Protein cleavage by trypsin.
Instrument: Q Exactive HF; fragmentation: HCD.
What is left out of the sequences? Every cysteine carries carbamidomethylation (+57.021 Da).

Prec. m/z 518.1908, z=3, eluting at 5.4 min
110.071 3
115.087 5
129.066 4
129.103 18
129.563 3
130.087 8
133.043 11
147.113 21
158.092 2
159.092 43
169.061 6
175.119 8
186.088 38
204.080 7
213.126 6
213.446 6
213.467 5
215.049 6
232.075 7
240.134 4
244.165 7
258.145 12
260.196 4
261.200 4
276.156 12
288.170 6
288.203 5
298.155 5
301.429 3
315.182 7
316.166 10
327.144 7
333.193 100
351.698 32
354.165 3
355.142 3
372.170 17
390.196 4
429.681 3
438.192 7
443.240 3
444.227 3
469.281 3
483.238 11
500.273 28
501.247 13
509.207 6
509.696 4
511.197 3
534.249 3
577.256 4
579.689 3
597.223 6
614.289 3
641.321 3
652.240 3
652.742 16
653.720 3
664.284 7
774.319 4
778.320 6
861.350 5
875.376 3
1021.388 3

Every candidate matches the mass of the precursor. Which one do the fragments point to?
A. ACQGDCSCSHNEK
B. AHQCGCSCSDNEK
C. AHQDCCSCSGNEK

A; ACQGDCSCSHNEK.

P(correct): 99%
Marked peaks: 110.071 (imm H); 129.103 (y1-H2O); 130.087 (y1-NH3); 133.043 (imm C(cam)); 147.113 (y1); 204.080 (a2); 232.075 (b2); 258.145 (y2-H2O); 276.156 (y2); 390.196 (y3); 511.197 (y8 2+); 597.223 (y10 2+); 614.289 (y5); 652.240 (y11-H2O 2+); 652.742 (y11-NH3 2+); 774.319 (y6); 861.350 (y7); 1021.388 (y8)